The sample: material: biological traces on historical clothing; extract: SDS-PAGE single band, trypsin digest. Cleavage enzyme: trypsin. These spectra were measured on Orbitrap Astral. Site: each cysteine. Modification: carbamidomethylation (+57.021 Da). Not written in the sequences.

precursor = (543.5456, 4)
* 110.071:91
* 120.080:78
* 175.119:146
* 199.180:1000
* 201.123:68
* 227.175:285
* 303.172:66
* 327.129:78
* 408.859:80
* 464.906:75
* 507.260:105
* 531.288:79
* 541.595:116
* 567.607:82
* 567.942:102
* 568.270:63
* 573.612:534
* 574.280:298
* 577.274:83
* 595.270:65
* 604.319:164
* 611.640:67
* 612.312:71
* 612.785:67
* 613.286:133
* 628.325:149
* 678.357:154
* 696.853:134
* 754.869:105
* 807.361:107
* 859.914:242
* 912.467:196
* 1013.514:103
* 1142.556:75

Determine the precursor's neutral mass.
A neutral mass of 2170.153 Da follows from (m/z − 1.00728) × 4.

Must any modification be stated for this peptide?
No modifications to list.

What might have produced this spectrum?
IIILPNDHLETPHFEVQR 99%

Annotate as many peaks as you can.
175.119 → y1+
531.288 → y4+
678.357 → y5+
912.467 → y7+
1013.514 → y8+
507.260 → y8++
1142.556 → y9+
628.325 → y10++
696.853 → y11++
464.906 → y11+++
859.914 → y14++
573.612 → y14+++
227.175 → b2+
199.180 → a2+
327.129 → int. PND
577.274 → int. PNDHL
110.071 → immonium H
120.080 → immonium F

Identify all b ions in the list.
b2.